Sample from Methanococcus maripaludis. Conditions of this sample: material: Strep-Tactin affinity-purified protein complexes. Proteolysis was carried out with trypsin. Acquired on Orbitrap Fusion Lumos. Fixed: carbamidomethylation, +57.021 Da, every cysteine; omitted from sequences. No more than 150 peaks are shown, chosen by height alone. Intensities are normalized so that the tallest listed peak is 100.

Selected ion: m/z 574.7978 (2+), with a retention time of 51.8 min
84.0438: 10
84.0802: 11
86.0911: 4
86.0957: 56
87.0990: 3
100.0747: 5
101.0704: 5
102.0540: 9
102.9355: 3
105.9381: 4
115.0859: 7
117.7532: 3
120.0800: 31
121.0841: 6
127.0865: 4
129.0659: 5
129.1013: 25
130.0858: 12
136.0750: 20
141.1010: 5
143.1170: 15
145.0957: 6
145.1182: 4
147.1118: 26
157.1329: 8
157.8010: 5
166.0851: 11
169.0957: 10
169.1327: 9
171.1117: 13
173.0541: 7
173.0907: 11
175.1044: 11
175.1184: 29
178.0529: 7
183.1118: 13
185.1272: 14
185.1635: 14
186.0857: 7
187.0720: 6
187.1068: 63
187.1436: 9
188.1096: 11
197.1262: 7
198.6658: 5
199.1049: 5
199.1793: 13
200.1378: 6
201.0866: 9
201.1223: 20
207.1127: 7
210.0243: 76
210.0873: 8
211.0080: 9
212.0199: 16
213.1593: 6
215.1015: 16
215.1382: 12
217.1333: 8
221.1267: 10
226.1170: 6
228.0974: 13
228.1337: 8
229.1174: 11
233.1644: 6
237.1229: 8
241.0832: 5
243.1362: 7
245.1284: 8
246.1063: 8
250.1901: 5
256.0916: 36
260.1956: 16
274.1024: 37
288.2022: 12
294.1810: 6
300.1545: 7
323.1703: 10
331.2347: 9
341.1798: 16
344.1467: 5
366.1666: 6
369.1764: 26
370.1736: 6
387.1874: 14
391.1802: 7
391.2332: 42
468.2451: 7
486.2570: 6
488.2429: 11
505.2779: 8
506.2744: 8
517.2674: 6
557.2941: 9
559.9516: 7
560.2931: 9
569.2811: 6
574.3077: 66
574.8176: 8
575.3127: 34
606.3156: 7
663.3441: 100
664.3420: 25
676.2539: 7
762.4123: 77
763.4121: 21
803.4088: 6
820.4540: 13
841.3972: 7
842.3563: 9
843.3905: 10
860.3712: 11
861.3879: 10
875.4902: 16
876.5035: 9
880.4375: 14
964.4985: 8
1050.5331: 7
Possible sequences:
1. DGTLVGTNPFK [firm, 99%]
Modified residues: none
Formula: C51H81N13O17
Matched intensity: 39%
Bond coverage: 9 of 10
Protein: F420-dependent formate dehydrogenase 1 subunit alpha (fdhA1, Q6LXQ1)
Species: Methanococcus maripaludis
Peak labels:
- y1, 147.11
- y2, 294.18
- y3, 391.23
- y4, 505.28
- y5, 606.32
- y6, 663.34
- y7, 762.41
- y8, 875.49
- b2, 173.05
- b3, 274.10
- b4, 387.19
- b5, 486.26
- y1-H2O, 129.10
- y1-NH3, 130.09
- y4-NH3, 488.24
- y6-H2O(2+), 323.17
- b3-H2O, 256.09
- b4-H2O, 369.18
- b5-H2O, 468.25
- a3, 246.11
- int GTNP, 370.17
- imm(K-NH3), 84.08
- imm(L/I), 86.10
- imm(F), 120.08
- imm(L/I) iso1, 87.10
- imm(F) iso1, 121.08
- y6 iso1, 664.34
- y7 iso1, 763.41